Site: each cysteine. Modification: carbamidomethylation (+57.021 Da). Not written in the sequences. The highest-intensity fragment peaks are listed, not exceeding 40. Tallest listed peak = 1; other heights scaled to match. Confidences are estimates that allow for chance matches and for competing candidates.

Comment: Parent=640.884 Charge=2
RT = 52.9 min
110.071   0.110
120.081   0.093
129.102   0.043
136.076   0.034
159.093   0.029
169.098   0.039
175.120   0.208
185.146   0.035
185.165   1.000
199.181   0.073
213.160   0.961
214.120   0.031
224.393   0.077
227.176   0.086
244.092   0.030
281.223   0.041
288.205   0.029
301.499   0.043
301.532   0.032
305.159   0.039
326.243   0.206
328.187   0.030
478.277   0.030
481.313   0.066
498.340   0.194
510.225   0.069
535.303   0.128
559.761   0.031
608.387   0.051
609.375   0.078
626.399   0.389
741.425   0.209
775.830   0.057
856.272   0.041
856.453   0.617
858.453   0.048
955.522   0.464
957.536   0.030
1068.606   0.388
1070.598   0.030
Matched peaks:
175.120: y1 +R
288.205: y2 +L
498.340: y4 +PL
626.399: y5 +Q
741.425: y6 +D
856.453: y7 +D
955.522: y8 +V
1068.606: y9 +L
213.160: b2 +VL
326.243: b3 +L
481.313: y4-NH3
609.375: y5-NH3
185.165: a2
199.181: internal LL-CO
227.176: internal LL
244.092: internal DQ
328.187: internal LVD
Candidate: VLLVDDQPLLR, probability 0.99
Chemical formula: C58H101N15O17; Theoretical neutral mass: 1279.7500 Da; Intensity explained: 81%; Cleavages seen: 8 of 10; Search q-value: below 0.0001; Taxon: Streptomyces peucetius; Neutral mass: 1279.753 Da

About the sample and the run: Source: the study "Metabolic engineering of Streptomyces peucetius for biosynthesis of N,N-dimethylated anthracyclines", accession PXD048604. Species: Streptomyces peucetius subsp. caesius. The industrial Streptomyces peucetius strain G001 was engineered with aclarubicin and rhodomycin pathway genes and a dnrS deletion to produce N,N-dimethylated anthracyclines. Label-free quantitative proteomics of the engineered strain MAG304, grown in E1 medium and harvested after 2, 3 or 4 days, was used to check whether the P450 DoxA is abundant enough. Peptides were produced with trypsin as the protease. Spectra were recorded on Q Exactive HF using HCD fragmentation.